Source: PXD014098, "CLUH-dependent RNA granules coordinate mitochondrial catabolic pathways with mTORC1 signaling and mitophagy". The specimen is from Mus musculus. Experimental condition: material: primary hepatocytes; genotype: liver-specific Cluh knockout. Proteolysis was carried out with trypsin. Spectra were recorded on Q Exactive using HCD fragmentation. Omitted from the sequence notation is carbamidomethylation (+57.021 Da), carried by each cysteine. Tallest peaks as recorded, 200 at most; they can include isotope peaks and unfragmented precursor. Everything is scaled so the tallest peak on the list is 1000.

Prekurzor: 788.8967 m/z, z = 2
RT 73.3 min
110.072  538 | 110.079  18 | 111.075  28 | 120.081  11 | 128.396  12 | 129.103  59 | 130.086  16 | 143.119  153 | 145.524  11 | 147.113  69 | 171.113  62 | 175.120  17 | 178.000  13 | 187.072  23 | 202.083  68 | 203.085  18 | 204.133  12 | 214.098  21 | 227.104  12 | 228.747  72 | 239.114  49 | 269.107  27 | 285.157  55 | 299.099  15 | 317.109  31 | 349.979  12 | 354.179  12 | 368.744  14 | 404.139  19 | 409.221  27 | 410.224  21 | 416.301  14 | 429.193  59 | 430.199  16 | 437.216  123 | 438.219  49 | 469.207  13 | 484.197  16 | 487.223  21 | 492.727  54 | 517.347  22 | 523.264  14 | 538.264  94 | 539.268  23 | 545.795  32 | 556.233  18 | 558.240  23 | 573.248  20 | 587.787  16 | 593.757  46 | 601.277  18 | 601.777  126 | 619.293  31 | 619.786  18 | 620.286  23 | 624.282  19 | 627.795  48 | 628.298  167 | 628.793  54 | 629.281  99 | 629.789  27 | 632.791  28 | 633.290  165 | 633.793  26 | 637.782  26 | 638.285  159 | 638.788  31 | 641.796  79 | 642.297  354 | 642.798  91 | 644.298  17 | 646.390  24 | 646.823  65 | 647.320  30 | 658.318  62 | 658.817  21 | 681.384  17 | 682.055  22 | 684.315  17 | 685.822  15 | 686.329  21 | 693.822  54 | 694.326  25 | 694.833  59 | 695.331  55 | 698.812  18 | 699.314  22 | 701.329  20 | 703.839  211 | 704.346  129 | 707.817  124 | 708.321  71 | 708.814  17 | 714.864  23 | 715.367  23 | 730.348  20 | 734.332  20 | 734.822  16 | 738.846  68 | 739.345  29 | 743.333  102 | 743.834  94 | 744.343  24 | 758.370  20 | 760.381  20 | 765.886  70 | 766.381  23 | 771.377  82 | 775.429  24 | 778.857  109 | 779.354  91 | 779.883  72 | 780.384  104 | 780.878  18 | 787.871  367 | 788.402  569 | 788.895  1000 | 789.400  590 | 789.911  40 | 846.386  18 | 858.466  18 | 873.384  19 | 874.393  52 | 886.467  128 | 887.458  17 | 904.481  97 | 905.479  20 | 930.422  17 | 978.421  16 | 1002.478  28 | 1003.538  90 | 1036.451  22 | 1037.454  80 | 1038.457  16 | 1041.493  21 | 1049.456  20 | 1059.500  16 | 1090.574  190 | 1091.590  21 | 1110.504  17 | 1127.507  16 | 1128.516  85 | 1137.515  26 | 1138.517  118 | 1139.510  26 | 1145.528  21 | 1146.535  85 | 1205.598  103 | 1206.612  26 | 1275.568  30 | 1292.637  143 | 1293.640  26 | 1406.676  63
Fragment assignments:
- parent^2, 788.895
- parent^2 M+1, 789.400
- y12^2, 703.839
- y9, 1090.574
- a2, 143.119
- y11, 1292.637
- y12^2 M+1, 704.346
- y7-H2O, 886.467
- parent-NH3^2, 780.384
- y10, 1205.598
- y7, 904.481
- y8, 1003.538
- parent-H2O^2, 779.883
- y1, 147.113
- y11^2, 646.823
- y12, 1406.676
- b2, 171.113
- y1-H2O, 129.103
- y12-H2O^2, 694.833
- b3, 285.157
- y12-H2O^2 M+1, 695.331
- y9^2, 545.795
- internal NSD, 317.109
- y11^2 M+1, 647.320
- y11 M+1, 1293.640
- y10 M+1, 1206.612
- y6, 775.429
- y5, 646.390
- y4, 517.347
- b5, 487.223
- y7 M+1, 905.479
- y13^2, 760.381
- internal NSDS, 404.139
- parent-NH3^2 M+1, 780.878
- b6-H2O, 556.233
- y7-NH3, 887.458
- y1-NH3, 130.086
- internal NSD-H2O, 299.099
- y3, 416.301
- b5-H2O, 469.207
- b4-H2O, 354.179
Peptide candidates:
* GLNSDSVT[Formyl]EETLRK	fairly high
PTMs: formylation on T8; Elemental formula: C64H109N19O27; Calculated mass: 1575.7740 Da; Intensity explained: 38%; Protein: Carbamoyl-phosphate synthase [ammonia], mitochondrial (Cps1, Q8C196); Taxon: Mus musculus